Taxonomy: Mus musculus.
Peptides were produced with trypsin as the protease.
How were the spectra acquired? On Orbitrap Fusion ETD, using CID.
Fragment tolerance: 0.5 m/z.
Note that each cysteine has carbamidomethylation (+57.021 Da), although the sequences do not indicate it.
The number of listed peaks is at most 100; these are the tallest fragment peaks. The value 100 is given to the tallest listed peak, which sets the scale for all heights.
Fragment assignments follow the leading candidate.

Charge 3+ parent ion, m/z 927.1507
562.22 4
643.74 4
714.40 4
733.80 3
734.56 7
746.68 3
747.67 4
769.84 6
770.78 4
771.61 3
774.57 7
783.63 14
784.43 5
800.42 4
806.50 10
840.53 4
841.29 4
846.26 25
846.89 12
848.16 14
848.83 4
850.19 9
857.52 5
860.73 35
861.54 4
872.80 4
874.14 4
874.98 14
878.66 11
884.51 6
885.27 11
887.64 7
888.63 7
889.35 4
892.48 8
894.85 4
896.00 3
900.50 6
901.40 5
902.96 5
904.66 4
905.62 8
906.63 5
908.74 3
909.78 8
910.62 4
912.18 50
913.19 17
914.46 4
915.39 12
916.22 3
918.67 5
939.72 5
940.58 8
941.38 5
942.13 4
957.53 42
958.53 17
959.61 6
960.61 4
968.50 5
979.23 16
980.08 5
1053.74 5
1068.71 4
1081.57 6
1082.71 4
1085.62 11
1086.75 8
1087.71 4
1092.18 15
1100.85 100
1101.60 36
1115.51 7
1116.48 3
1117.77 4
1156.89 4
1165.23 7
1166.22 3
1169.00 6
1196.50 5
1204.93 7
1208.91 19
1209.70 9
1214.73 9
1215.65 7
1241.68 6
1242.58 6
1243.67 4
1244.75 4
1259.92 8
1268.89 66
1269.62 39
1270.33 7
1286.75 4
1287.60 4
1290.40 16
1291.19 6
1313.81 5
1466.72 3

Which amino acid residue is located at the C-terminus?
K (lysine).

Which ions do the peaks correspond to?
957.53 -> y9, 1085.62 -> y10, 1214.73 -> y11, 1313.81 -> y12, 850.19 -> y15(2+), 1100.85 -> y19(2+), 1208.91 -> y21(2+), 1290.40 -> y22(2+), 1081.57 -> b9, 1241.68 -> b10, 1466.72 -> b12, 783.63 -> b13(2+), 848.16 -> b14(2+), 912.18 -> b15(2+), 1268.89 -> b22(2+), 846.26 -> b22(3+), 878.66 -> b23(3+), 940.58 -> y9-NH3, 1259.92 -> b22-H2O(2+), 806.50 -> y21(3+) or b7-H2O, 860.73 -> y8 or y22(3+), 958.53 -> y9 isotope, 1082.71 -> b9 isotope, 1086.75 -> y10 isotope, 1215.65 -> y11 isotope

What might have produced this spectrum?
{"SLYSEPFKECPKVEKPSVQSSKPK": 0.99}

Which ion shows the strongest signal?
The peak at m/z 1100.85 belongs to y19(2+), i.e. the last 19 residues (PFKECPKVEKPSVQSSKPK), charge 2+.

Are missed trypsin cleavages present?
Missed cleavages: 2; C-terminal to K8 and K12.

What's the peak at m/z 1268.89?
m/z 1268.89 represents b22(2+), namely the first 22 residues (SLYSEPFKECPKVEKPSVQSSK), charge 2+.